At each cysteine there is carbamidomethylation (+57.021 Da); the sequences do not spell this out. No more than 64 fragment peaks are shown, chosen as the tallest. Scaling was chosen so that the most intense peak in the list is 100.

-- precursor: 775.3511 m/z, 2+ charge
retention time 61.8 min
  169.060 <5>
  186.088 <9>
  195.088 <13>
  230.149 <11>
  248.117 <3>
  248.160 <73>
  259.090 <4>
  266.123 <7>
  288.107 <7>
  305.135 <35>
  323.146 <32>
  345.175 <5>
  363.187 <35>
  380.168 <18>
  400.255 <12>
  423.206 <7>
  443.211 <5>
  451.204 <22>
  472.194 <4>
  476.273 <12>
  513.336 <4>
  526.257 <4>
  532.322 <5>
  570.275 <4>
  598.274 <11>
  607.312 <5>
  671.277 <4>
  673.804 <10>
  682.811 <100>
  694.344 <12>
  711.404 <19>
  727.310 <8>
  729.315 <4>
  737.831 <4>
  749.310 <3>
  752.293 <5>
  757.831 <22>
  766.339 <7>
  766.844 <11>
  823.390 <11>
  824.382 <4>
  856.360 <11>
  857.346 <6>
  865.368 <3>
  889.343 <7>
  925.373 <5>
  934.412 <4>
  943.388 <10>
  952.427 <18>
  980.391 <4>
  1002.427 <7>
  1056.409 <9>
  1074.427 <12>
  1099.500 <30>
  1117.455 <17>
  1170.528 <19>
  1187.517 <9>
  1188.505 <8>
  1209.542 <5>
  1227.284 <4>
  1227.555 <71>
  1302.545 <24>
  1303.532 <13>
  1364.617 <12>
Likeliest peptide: GQHGAFEESMIDTK (99%)
Chemical formula: C65H100N18O24S
Precursor mass error: -0.1 ppm
Residues whose order the peaks leave open: G1-Q2, T13-K14
Fragment assignments:
y2: 248.160
y3: 363.187
y4: 476.273
y5: 607.312
y6: 694.344
y7: 823.390
y8: 952.427
y9: 1099.500
y10: 1170.528
y11: 1227.555
y12: 1364.617
y12++: 682.811
b2: 186.088
b3: 323.146
b4: 380.168
b5: 451.204
b6: 598.274
b7: 727.310
b8: 856.360
b9: 943.388
b9++: 472.194
b10: 1074.427
b11: 1187.517
b12: 1302.545
y2-H2O: 230.149
y3-H2O: 345.175
y8-H2O: 934.412
y11-H2O: 1209.542
y12-H2O++: 673.804
y13-H2O++: 737.831
b2-NH3: 169.060
b3-H2O: 305.135
b9-H2O: 925.373
b10-H2O: 1056.409
a5: 423.206
a6: 570.275
parent-H2O++: 766.339
parent-NH3++: 766.844
internal-HG: 195.088
internal-QH: 266.123

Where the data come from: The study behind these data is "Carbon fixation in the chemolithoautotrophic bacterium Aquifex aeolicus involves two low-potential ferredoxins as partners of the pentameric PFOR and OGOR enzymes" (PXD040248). Sample: Aquifex aeolicus. Sample details: strain: VF5; material: cells; medium: SME mineral medium with thiosulfate under H2/CO2; time: late exponential phase; extract: total protein extract (5% SDS), S-Trap digestion. The protease here was trypsin. Data were collected with HCD fragmentation on Q Exactive.